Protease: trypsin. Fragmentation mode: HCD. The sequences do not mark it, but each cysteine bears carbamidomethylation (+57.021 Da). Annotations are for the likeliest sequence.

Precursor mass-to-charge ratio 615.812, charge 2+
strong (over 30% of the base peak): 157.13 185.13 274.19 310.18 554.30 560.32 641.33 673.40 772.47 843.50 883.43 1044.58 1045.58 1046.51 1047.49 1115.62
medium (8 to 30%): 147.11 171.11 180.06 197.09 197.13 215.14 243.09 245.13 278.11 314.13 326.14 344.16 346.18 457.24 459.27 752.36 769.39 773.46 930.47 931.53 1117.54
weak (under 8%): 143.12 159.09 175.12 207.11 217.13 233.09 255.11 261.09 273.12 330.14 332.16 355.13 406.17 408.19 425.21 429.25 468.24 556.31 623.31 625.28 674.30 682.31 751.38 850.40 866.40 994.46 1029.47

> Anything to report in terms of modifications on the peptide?
Negative.

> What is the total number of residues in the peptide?
10 residues long.

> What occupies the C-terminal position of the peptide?
Residue: lysine (K).

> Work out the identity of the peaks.
mz,ion
147.11,y1+
157.13,a2+
185.13,b2+
310.18,y2+
330.14,internal NQS
332.16,internal SPF
406.17,internal YNQ
408.19,internal PFY
457.24,y3+
554.30,y4+
623.31,y5-H2O+
641.33,y5+
751.38,y6-H2O+
752.36,y6-NH3+
769.39,y6+
866.40,y7-NH3+
883.43,y7+
1029.47,y8-NH3+
1117.54,y9+

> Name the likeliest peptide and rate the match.
LAYNQSPFYK
Probability: 0.99

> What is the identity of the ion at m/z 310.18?
Ion y2+ is the peak at m/z 310.18: the last 2 residues (YK), charge 1+.